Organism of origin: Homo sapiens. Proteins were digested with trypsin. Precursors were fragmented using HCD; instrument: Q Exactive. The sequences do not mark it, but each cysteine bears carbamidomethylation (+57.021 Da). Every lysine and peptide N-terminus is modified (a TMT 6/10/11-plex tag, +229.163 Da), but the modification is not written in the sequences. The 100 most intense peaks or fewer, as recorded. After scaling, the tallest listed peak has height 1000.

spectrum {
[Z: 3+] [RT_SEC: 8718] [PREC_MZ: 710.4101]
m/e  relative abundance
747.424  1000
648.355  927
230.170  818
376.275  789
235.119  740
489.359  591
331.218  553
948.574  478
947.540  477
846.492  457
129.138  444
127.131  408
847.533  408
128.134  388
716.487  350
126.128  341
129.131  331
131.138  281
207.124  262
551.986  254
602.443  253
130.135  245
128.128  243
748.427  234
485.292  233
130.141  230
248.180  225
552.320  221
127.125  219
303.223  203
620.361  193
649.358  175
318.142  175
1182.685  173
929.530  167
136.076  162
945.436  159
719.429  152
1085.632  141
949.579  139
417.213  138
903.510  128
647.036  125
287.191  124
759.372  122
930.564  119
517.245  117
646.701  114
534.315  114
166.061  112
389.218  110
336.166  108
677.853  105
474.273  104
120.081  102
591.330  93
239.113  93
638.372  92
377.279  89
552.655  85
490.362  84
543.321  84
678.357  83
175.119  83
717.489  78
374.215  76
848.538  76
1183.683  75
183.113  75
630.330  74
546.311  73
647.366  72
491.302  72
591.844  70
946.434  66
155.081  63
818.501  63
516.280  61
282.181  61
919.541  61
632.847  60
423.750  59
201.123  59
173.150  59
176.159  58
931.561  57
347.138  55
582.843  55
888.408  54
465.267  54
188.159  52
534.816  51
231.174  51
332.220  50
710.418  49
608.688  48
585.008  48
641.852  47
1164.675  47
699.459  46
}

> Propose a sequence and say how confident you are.
TPGYVVTPHTMNLLK 99%

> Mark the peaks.
376.275 [y1]; 489.359 [y2]; 602.443 [y3]; 716.487 [y4]; 847.533 [y5]; 948.574 [y6]; 1085.632 [y7]; 543.321 [y7^2]; 1182.685 [y8]; 591.844 [y8^2]; 331.218 [b1]; 485.292 [b3]; 648.355 [b4]; 747.424 [b5]; 846.492 [b6]; 947.540 [b7]; 591.330 [b9^2]; 641.852 [b10^2]; 699.459 [y4-NH3]; 930.564 [y6-H2O]; 534.315 [y7-H2O^2]; 1164.675 [y8-H2O]; 582.843 [y8-H2O^2]; 929.530 [b7-H2O]; 632.847 [b10-H2O^2]; 303.223 [a1]; 620.361 [a4]; 719.429 [a5]; 818.501 [a6]; 919.541 [a7]; 155.081 [internal PG]; 183.113 [internal VT-H2O]; 201.123 [internal VT]; 207.124 [internal PH-CO]; 235.119 [internal PH]; 239.113 [internal HT]; 318.142 [internal PGY]; 336.166 [internal TPH]; 347.138 [internal TMN]; 417.213 [internal PGYV]; 516.280 [internal PGYVV]; 136.076 [Y immonium]; 230.170 [cleaved tag]; 126.128 [reporter]; 127.125 [reporter]; 127.131 [reporter]; 128.128 [reporter]; 128.134 [reporter]; 129.131 [reporter]; 129.138 [reporter]; 130.135 [reporter]; 130.141 [reporter]; 131.138 [reporter]; 231.174 [cleaved tag+i]; 332.220 [b1+i]; 377.279 [y1+i]; 490.362 [y2+i]; 534.816 [y7-H2O^2+i]; 649.358 [b4+i]; 717.489 [y4+i]; 748.427 [b5+i]; 848.538 [y5+i]; 931.561 [y6-H2O+i]; 949.579 [y6+i]; 1183.683 [y8+i]

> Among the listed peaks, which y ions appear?
y1, y2, y3, y4, y5, y6, y7 and y8.

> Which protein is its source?
Glutamine--tRNA ligase (QARS1, P47897), residues 240 to 254.

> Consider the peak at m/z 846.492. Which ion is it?
m/z 846.492 represents b6, namely the first 6 residues (TPGYVV), charge 1+.

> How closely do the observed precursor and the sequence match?
Referenced to the computed m/z of 710.4113, the error is -1.7 ppm.